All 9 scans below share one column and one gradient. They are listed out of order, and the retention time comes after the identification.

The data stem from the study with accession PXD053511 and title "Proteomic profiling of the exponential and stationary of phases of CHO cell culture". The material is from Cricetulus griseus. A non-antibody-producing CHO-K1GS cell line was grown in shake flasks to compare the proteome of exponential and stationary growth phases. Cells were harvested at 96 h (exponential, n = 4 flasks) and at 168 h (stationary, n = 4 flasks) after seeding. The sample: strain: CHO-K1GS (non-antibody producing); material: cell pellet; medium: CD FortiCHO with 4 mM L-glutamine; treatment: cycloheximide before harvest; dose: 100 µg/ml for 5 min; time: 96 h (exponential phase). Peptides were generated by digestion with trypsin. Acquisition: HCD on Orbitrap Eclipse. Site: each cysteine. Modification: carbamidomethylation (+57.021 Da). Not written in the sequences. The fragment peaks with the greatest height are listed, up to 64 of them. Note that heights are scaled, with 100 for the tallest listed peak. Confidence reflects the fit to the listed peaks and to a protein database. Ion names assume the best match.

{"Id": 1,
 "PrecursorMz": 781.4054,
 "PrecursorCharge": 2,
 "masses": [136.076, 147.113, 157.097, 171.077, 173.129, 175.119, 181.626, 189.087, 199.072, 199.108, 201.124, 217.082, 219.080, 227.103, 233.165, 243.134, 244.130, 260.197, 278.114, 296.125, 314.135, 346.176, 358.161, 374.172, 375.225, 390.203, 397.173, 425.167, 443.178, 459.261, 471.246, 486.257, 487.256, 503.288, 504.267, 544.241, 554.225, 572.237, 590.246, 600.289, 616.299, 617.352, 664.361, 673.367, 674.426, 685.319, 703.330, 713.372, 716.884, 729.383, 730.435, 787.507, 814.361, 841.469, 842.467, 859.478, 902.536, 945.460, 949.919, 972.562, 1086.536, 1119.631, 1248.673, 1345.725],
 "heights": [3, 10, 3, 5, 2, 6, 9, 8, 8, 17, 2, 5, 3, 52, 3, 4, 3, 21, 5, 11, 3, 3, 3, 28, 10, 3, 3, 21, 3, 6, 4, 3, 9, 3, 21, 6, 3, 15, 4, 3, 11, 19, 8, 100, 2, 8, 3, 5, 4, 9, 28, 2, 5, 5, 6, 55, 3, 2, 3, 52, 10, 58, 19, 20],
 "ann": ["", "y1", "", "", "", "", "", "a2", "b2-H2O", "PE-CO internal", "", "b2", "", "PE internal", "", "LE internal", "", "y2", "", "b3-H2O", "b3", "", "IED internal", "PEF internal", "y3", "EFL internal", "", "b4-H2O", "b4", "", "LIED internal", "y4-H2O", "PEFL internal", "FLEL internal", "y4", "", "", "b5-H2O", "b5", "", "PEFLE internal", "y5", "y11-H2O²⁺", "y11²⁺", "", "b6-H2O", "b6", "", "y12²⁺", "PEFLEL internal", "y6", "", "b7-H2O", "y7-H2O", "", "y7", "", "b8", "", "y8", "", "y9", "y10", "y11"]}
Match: ESPEFLELIEDLK
Posterior probability: 99%
tR = 112.1 min

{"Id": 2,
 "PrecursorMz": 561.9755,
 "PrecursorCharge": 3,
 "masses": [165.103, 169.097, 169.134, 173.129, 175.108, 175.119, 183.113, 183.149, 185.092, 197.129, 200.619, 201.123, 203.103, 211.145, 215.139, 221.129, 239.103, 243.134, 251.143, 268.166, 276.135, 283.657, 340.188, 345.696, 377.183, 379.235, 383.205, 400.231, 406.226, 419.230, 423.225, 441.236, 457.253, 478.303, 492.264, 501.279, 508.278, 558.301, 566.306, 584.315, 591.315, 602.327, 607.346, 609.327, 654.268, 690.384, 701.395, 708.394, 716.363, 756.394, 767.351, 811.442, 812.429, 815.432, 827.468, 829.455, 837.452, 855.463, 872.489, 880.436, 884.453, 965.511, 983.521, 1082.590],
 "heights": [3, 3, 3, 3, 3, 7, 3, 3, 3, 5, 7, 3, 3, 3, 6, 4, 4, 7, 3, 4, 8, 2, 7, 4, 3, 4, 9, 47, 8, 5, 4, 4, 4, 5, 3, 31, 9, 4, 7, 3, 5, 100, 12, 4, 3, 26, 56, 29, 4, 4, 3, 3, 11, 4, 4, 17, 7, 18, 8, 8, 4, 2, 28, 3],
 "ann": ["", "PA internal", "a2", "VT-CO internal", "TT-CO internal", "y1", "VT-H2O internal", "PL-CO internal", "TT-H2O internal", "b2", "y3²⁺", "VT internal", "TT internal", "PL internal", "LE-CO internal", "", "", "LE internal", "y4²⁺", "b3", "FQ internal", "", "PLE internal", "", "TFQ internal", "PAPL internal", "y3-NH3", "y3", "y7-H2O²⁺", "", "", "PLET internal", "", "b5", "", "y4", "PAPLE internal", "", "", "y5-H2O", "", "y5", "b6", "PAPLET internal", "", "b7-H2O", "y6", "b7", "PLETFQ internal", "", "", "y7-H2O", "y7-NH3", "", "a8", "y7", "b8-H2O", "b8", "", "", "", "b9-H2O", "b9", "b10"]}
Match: VPAPLETFQVTTPQR
Posterior probability: 98%
tR = 71.7 min

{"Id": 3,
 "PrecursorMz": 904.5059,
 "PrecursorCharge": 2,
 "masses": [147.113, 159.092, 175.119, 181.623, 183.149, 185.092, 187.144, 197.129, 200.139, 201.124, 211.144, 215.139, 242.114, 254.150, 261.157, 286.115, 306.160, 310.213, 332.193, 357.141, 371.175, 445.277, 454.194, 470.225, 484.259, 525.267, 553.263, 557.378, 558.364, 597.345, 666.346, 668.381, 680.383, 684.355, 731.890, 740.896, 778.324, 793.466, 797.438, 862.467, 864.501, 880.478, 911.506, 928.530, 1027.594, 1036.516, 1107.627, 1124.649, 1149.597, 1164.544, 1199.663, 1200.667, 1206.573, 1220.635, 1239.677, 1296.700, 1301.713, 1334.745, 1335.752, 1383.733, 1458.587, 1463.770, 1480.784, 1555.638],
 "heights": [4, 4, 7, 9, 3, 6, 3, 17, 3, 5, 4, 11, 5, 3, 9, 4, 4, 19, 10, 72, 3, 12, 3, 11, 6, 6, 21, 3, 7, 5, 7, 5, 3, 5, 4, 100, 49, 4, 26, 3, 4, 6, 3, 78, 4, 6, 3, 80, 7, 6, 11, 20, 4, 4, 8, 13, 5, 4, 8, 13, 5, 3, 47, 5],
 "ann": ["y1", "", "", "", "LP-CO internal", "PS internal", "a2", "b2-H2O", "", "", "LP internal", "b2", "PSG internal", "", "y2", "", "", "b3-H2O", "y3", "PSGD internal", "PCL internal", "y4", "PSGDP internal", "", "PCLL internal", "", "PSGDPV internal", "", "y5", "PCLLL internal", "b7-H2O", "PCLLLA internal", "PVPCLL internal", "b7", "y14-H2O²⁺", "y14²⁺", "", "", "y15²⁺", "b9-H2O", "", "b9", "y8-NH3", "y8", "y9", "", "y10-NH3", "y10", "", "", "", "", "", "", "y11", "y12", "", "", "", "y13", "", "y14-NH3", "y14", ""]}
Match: LTLPSGDPVPCLLLANK
Posterior probability: 99%
tR = 95.1 min

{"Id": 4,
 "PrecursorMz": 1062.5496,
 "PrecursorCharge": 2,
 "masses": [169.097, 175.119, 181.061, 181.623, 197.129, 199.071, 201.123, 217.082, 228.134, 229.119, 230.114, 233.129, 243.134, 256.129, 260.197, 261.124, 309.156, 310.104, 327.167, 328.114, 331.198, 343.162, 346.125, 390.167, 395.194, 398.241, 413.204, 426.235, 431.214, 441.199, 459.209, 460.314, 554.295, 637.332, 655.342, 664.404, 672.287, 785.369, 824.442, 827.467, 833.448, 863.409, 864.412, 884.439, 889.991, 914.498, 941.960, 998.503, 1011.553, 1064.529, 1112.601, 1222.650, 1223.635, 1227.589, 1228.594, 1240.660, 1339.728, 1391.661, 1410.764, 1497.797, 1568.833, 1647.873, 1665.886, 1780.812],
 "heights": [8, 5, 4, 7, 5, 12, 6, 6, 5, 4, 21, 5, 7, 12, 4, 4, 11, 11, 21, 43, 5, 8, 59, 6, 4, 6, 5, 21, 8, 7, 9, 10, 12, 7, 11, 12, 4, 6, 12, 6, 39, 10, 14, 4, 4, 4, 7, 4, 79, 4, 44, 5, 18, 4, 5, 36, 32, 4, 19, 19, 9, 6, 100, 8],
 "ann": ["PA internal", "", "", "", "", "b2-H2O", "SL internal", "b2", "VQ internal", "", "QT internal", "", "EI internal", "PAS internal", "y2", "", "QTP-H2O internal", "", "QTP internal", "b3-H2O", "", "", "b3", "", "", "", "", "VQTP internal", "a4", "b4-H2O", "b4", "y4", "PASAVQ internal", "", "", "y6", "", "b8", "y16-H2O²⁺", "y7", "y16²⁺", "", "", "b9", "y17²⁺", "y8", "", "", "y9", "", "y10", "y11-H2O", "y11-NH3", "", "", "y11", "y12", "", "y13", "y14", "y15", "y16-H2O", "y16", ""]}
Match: ESEIPASAVQTPSYGFSLLK
Posterior probability: 99%
tR = 89.4 min

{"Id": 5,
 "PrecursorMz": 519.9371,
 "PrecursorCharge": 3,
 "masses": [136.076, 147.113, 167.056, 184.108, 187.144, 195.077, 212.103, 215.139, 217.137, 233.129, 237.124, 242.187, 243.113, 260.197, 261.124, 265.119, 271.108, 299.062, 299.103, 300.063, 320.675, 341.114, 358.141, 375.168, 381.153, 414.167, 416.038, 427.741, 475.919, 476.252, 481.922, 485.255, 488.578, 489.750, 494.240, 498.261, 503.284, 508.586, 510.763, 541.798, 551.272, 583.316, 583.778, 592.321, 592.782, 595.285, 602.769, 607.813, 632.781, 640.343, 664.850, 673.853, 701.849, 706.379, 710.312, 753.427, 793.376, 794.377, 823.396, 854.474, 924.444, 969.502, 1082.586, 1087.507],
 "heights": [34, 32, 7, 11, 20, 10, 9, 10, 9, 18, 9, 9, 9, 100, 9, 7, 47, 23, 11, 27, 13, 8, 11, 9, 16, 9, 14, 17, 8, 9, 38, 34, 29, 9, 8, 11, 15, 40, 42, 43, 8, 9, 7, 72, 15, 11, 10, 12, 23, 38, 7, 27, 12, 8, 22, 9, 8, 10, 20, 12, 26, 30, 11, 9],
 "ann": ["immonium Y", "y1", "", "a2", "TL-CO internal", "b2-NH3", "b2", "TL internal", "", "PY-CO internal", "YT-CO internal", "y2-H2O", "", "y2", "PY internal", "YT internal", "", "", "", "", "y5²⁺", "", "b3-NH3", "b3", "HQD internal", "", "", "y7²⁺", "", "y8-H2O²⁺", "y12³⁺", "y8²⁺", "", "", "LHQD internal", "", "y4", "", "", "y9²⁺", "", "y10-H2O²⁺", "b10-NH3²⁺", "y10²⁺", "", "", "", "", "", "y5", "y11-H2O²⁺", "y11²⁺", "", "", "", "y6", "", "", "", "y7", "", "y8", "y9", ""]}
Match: NPYTLDTLHQDLK
Posterior probability: 99%
tR = 53.1 min

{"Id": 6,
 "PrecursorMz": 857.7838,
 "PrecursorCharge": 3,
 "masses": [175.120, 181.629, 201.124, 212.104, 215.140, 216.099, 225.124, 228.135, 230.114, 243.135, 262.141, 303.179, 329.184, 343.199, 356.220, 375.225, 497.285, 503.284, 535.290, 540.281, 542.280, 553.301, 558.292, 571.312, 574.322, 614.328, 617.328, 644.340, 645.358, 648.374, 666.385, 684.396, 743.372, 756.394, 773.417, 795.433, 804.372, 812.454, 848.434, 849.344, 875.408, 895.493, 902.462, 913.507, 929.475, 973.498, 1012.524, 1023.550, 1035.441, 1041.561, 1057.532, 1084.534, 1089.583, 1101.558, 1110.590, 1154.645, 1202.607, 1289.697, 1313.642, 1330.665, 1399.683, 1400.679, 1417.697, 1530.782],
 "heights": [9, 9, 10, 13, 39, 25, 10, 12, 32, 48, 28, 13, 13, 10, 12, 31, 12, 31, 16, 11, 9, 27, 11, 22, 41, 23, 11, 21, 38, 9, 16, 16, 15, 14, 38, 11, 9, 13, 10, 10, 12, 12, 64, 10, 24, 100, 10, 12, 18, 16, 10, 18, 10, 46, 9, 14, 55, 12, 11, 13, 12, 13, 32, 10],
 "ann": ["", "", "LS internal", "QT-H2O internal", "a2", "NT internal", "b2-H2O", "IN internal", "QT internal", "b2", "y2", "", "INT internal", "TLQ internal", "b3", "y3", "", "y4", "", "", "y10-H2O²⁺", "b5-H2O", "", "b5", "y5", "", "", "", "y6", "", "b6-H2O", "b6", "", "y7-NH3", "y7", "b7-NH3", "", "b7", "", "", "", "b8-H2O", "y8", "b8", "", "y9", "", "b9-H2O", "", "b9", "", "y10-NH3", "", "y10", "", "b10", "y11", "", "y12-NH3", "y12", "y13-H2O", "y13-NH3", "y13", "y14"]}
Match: ELINTLQTQLSQTQAEQAAQLDK
Posterior probability: 99%
tR = 83.0 min

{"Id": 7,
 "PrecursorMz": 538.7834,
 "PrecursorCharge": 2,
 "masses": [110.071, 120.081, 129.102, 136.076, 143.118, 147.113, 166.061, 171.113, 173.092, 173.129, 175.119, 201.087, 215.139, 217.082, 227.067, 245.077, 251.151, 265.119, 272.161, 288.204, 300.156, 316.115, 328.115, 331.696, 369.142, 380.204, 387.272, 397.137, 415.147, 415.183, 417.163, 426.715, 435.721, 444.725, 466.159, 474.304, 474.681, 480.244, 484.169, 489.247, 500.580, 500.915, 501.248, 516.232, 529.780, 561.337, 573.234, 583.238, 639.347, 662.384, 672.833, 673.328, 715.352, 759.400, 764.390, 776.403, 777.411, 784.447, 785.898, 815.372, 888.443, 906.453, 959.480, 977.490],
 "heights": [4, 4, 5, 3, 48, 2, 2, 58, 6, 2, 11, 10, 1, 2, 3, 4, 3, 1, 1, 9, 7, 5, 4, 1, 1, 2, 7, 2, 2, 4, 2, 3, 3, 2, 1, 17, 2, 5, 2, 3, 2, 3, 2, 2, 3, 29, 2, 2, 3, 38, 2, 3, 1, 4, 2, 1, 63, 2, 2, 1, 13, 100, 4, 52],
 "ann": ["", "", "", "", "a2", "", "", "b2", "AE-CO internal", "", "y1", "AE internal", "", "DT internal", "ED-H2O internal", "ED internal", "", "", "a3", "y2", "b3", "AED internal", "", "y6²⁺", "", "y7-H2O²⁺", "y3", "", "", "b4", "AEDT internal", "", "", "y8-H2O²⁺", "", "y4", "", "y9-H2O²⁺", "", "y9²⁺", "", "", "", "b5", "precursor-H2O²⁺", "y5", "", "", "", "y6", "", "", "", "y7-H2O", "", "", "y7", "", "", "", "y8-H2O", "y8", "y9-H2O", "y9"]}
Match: VAEDTSSVLR
Posterior probability: 99%
tR = 32.9 min

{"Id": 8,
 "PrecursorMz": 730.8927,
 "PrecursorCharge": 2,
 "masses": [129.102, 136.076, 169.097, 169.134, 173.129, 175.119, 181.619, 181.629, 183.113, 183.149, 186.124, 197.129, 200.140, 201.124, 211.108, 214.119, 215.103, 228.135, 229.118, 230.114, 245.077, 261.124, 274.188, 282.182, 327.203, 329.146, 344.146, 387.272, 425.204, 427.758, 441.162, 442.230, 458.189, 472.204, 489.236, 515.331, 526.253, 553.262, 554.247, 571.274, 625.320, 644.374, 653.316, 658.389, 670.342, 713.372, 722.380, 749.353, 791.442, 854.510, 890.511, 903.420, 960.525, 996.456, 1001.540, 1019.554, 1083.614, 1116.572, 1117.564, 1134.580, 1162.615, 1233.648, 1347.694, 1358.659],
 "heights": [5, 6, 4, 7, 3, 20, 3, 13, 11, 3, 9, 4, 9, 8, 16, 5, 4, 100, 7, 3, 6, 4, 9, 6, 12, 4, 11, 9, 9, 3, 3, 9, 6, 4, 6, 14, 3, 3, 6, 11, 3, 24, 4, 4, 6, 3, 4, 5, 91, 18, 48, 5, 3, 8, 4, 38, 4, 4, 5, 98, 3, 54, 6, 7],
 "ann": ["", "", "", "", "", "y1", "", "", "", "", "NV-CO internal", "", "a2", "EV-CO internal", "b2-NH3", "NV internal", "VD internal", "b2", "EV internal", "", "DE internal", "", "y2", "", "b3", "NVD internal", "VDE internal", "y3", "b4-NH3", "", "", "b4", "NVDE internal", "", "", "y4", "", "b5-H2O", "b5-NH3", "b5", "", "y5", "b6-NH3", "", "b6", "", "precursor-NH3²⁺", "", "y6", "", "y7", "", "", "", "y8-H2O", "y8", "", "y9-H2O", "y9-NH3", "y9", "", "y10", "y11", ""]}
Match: LNVDEVFEQLVR
Posterior probability: 99%
tR = 104.7 min

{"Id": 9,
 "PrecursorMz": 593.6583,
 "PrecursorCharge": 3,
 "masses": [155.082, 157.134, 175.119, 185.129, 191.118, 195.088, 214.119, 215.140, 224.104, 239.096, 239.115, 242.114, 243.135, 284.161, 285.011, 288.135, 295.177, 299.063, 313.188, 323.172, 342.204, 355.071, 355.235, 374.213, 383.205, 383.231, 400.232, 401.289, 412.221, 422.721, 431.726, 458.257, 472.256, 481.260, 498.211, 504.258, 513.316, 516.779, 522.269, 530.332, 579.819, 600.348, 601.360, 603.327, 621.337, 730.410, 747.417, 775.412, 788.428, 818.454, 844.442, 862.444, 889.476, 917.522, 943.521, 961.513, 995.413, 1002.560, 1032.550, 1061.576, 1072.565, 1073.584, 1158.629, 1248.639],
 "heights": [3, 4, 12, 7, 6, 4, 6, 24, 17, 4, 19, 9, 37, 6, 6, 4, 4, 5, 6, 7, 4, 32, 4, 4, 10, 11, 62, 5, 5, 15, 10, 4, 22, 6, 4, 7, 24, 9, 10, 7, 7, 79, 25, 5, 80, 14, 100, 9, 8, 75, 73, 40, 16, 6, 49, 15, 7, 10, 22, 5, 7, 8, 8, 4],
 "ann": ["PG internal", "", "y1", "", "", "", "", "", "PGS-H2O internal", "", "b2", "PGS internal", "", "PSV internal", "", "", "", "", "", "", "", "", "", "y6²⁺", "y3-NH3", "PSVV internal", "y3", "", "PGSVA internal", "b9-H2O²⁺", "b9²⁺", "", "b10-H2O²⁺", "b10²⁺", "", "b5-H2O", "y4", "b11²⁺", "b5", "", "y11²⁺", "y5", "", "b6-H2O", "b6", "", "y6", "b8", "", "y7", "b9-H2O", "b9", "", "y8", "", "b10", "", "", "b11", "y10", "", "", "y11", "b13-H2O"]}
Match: THPSVVPGSVAFSLPQR
Posterior probability: 99%
Likely interfering peptide: LEVNEAELLR [z=2] - b2 243.135, b3 342.204, y3 401.289, y4 530.332, y6 730.410, y8 943.521, y9 1072.565
tR = 62.5 min